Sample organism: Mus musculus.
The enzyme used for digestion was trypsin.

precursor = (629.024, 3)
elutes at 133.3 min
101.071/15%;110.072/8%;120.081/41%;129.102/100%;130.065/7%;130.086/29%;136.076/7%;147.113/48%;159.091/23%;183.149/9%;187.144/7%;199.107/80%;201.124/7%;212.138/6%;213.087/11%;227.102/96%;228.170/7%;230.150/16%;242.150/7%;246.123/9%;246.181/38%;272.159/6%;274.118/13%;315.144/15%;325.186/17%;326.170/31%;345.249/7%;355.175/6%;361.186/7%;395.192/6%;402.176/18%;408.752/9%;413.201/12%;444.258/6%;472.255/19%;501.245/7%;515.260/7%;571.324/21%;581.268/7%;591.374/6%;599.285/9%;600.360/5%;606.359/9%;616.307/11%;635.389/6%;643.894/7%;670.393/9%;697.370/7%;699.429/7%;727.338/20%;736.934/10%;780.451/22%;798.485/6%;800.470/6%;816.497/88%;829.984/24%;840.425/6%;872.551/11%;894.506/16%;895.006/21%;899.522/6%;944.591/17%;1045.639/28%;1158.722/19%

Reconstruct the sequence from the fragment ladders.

The precursor at m/z 629.024 with charge 3+ has a neutral mass of 1884.050 Da.

With water plus a proton (19.018) as the starting point, the y ladder from the C-terminus reads:
y1 147.113: +128.095 = K
y2 246.181: +99.068 = V
y3 345.249: +99.068 = V
y5 606.359: +261.110 = a gap consistent with F + N
y7 816.497: +210.138 = a gap consistent with L/I + P
y8 944.591: +128.094 = K
y9 1045.639: +101.048 = T
y10 1158.722: +113.083 = L/I
The last y ion falls 726.34 short of MH+, which corresponds to a gap, not read here

We read the b series from the N-terminus, starting from a proton (1.007):
b2 227.102: +226.095 = a gap consistent with E + P
b3 326.170: +99.068 = V
b4 413.201: +87.031 = S
b5 599.285: +186.084 = W
b6 727.338: +128.053 = Q
b7 840.425: +113.087 = L/I

Partial sequence: <gap 226.095>VSWQLTK<gap 210.138><gap 261.110>VVK. Read L as L or I.

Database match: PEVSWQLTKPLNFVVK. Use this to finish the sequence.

Gap 226.095 -> PE (226.095)
Gap 210.138 -> PL (210.137)
Gap 261.110 -> NF (261.111)
Peptide mass: 1884.051 Da (calculated).

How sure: 99%
Marked peaks: 101.071 [imm Q], 120.081 [imm F], 129.102 [y1-H2O], 130.086 [y1-NH3], 147.113 [y1], 159.091 [imm W], 199.107 [a2], 212.138 [internal TK-H2O], 227.102 [b2], 228.170 [y2-H2O], 230.150 [internal TK], 242.150 [internal QL], 246.123 [internal SW-CO], 246.181 [y2], 274.118 [internal SW], 315.144 [internal WQ], 325.186 [internal PLN], 326.170 [b3], 345.249 [y3], 361.186 [internal NFV], 395.192 [b4-H2O], 402.176 [internal SWQ], 408.752 [y7^2+], 413.201 [b4], 472.255 [internal PLNF], 501.245 [internal VSWQ], 515.260 [internal SWQL], 571.324 [internal PLNFV], 581.268 [b5-H2O], 599.285 [b5], 606.359 [y5], 643.894 [y11^2+], 670.393 [internal PLNFVV], 727.338 [b6], 736.934 [y12^2+], 780.451 [y13^2+], 816.497 [y7], 829.984 [y14^2+], 840.425 [b7], 894.506 [y15^2+], 895.006 [y15^2+ isotope], 944.591 [y8], 1045.639 [y9], 1158.722 [y10]